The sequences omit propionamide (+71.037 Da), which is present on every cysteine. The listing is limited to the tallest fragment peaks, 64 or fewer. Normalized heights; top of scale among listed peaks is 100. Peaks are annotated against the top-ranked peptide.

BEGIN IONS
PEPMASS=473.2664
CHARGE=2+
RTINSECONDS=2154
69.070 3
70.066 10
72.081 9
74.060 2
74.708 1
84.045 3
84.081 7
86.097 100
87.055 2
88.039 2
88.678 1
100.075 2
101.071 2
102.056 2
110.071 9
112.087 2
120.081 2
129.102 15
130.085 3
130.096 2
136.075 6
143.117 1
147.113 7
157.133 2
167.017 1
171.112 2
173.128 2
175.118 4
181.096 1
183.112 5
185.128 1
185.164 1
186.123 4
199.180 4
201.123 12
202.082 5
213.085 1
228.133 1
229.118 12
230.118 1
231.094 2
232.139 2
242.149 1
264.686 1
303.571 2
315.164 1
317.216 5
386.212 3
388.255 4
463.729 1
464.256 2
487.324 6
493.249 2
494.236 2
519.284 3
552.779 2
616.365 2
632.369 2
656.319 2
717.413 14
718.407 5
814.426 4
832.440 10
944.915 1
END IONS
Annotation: 147.113: y1; 317.216: y3; 388.255: y4; 487.324: y5; 616.365: y6; 717.413: y7; 832.440: y8; 229.118: b2; 129.102: y1-H2O; 130.085: y1-NH3; 814.426: y8-H2O; 201.123: a2; 464.256: p-H2O 2+; 143.117: int. VA-CO; 171.112: int. VA; 228.133: int. VAG; 242.149: int. AGL; 72.081: imm V; 74.060: imm T; 84.045: imm E-H2O; 84.081: imm K-NH3; 86.097: imm L/I; 88.039: imm D; 102.056: imm E
Possible peptides: {"IDTEVAGLK": "99%"}
Modified residues: none
Calculated monoisotopic mass: 944.5179 Da
Cleavages seen: 7 of 8
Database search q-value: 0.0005
Protein: Mitochondrial calcium uniporter regulator 1 (MCUR1, A0AAA9SY17)
Protein positions: 326-334
Order not fixed by the main ion series: G7-L8

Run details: The biological material was derived from Bos taurus. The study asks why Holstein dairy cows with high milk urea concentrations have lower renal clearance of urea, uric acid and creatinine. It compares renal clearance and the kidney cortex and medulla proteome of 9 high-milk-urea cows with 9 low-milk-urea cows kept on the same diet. Conditions of this sample: strain: German Holstein; material: kidney cortex and medulla; medium: total mixed ration, 15% crude protein. Digestion was done with trypsin. Spectra were acquired on Q Exactive HF.